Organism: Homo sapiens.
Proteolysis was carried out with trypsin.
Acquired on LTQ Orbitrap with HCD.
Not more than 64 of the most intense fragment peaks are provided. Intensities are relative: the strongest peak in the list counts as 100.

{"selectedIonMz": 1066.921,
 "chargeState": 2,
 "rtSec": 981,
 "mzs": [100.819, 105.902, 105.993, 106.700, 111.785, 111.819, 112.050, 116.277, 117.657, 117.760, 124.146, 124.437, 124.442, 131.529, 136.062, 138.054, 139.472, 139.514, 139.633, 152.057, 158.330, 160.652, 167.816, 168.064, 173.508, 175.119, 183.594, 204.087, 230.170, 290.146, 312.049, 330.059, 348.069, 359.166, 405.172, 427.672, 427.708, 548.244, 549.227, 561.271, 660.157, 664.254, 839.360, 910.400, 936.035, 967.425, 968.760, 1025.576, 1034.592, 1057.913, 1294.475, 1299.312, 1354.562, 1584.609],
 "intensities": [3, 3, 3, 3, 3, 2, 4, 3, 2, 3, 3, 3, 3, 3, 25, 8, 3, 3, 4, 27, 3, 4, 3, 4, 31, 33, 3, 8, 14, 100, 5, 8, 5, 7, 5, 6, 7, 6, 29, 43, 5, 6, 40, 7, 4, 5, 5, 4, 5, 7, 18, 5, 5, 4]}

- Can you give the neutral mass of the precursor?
  With 1.00728 as the proton mass, (m/z − 1.00728) × 2 = 2131.827 Da.

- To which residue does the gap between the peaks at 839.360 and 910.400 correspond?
  The match is alanine (A): gap 71.040, residue mass 71.037.

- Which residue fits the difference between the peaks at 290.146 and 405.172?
  The observed gap, 115.026, agrees with the residue mass of asparagine (N) with deamidation, 115.027.

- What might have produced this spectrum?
  - [+229.1629]-SEDYDAGGSQDDDGSN[+0.9840]DR - 99%

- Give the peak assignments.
  175.119 = y1, 290.146 = y2, 405.172 = y3, 549.227 = y5, 664.254 = y6, 1294.475 = y13, 561.271 = b3, 839.360 = b5, 910.400 = b6, 967.425 = b7, 1354.562 = b11, 1584.609 = b13, 1057.913 = precursor-H2O++, 230.170 = whole tag

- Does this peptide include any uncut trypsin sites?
  Missed cleavages: none.